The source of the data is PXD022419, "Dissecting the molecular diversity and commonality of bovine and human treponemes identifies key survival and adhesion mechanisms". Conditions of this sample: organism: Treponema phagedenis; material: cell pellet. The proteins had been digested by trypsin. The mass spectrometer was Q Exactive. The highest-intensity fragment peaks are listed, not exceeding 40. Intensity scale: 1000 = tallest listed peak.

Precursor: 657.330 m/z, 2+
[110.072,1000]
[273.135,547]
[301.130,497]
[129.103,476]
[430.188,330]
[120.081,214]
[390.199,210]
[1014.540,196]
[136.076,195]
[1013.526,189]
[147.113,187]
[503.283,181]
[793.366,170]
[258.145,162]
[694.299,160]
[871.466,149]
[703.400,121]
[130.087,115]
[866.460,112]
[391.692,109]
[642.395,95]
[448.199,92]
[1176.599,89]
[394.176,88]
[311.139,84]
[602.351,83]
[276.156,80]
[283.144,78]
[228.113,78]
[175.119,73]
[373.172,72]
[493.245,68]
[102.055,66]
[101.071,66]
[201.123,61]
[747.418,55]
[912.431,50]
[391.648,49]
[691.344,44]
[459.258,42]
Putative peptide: HYFYTVLNEK
P(correct): 99%
Lower-ranked matches: n/a
PTMs: none | Molecular formula: C63H88N14O17 | Calculated mass: 1312.6452 Da | Cleavages seen: 9 of 9 | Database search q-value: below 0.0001 | From protein: diguanylate cyclase (FUT82_06215, A0A0B7GW89) | Position in protein: 213-222 | Neutral mass: 1312.645 Da
Assignments: 102.06 imm. E; 110.07 imm. H; 120.08 imm. F; 129.10 y1-H2O; 130.09 y1-NH3; 136.08 imm. Y; 147.11 y1; 201.12 internal TV; 258.15 y2-H2O; 273.14 a2; 276.16 y2; 283.14 internal YF-CO; 301.13 b2; 311.14 internal YF; 373.17 y3-NH3; 390.20 y3; 430.19 b3-H2O; 448.20 b3; 503.28 y4; 602.35 y5; 694.30 b5-H2O; 703.40 y6; 793.37 b6-H2O; 866.46 y7; 1013.53 y8; 1176.60 y9